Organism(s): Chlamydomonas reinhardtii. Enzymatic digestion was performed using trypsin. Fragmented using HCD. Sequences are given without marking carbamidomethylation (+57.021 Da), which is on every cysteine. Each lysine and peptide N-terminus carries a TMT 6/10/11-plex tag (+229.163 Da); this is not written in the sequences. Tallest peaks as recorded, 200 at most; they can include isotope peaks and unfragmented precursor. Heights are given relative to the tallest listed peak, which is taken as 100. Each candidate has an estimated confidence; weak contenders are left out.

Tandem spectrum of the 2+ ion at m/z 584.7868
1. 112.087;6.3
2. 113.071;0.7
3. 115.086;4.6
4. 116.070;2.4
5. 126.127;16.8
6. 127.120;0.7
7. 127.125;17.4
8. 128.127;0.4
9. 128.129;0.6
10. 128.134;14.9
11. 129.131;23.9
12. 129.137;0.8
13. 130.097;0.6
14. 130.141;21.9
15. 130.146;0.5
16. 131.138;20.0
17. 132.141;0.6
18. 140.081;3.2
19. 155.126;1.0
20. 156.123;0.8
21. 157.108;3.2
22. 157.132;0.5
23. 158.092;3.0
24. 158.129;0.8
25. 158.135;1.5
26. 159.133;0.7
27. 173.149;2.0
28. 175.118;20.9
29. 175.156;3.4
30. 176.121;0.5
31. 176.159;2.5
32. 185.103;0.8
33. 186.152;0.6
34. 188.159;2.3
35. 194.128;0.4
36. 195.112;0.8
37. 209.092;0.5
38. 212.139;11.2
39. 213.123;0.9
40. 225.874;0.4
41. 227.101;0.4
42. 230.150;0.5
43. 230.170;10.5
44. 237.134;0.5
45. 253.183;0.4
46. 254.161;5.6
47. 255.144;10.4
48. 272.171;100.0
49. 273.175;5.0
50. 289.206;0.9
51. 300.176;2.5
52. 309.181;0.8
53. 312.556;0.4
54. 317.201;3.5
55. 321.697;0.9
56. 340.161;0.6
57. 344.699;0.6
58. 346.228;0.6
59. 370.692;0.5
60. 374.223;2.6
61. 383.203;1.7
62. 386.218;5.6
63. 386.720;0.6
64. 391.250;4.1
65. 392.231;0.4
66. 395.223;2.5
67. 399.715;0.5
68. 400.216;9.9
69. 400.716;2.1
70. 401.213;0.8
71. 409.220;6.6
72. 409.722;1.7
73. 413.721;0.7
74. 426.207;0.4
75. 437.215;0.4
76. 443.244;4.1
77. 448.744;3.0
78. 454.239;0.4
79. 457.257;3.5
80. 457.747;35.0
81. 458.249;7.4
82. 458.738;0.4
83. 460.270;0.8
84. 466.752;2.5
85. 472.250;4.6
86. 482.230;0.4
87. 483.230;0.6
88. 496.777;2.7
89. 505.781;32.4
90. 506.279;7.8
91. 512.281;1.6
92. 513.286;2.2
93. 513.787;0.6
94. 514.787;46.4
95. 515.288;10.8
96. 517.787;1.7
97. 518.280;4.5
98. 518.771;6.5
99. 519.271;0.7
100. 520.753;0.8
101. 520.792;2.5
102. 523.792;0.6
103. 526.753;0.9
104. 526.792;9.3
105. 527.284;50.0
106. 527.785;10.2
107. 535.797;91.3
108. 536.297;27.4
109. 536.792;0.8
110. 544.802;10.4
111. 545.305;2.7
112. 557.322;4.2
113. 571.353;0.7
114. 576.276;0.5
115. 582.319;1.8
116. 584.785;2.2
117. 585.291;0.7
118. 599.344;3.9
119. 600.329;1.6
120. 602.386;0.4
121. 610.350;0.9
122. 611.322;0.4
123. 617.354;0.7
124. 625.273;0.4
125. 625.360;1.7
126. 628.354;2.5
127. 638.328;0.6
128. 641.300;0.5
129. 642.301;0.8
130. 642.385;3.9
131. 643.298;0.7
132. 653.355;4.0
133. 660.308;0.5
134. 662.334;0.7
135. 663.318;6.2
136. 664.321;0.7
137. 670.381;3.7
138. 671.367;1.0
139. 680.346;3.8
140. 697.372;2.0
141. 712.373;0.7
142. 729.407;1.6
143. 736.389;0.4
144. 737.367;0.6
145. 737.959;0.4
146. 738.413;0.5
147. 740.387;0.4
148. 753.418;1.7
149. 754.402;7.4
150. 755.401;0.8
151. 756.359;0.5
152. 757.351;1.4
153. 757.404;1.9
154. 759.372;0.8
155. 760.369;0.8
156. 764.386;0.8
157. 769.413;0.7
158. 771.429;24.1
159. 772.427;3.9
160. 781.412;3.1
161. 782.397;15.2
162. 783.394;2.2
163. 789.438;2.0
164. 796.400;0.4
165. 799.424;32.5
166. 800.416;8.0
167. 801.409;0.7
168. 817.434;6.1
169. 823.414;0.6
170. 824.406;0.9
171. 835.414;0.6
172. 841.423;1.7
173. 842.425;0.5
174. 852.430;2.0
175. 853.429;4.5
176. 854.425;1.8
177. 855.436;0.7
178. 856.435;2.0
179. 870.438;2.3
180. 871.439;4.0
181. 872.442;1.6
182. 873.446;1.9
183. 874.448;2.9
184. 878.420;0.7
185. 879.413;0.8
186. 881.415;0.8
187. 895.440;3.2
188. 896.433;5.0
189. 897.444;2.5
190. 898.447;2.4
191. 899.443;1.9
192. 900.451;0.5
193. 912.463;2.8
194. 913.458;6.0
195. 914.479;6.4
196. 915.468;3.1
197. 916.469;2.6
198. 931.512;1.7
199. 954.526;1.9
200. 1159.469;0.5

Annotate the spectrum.
175.118	y1
272.171	y2
401.213	y3
472.250	y4
628.354	y5
317.201	b1
374.223	b2
157.108	y1-H2O
158.092	y1-NH3
254.161	y2-H2O
255.144	y2-NH3
383.203	y3-H2O
454.239	y4-H2O
611.322	y5-NH3
697.372	y6-H3PO4
443.244	b3-H3PO4
599.344	b4-H3PO4
300.176	b4-H3PO4 2+
340.161	b4-H2O 2+
670.381	b5-H3PO4
799.424	b6-H3PO4
400.216	b6-H3PO4 2+
448.744	b7-H3PO4 2+
289.206	a1
346.228	a2
535.797	prec-H3PO4 2+
576.276	prec-NH3 2+
584.785	prec 2+
209.092	int(EP-H2O)
227.101	int(EP)
112.087	imm R-NH3
230.170	tag ion
126.127	reporter ion
127.120	reporter ion
127.125	reporter ion
128.127	reporter ion
128.129	reporter ion
128.134	reporter ion
129.131	reporter ion
129.137	reporter ion
130.141	reporter ion
130.146	reporter ion
131.138	reporter ion
132.141	reporter ion isotope
176.121	y1 isotope
273.175	y2 isotope
400.716	b6-H3PO4 2+ isotope
536.297	prec-H3PO4 2+ isotope
585.291	prec 2+ isotope

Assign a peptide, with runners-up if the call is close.
#1 SGS[Phospho]RAEPR - 0.99

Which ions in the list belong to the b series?
b1 and b2.

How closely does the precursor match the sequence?
theoretical_mz=584.7873; error=-0.8 ppm.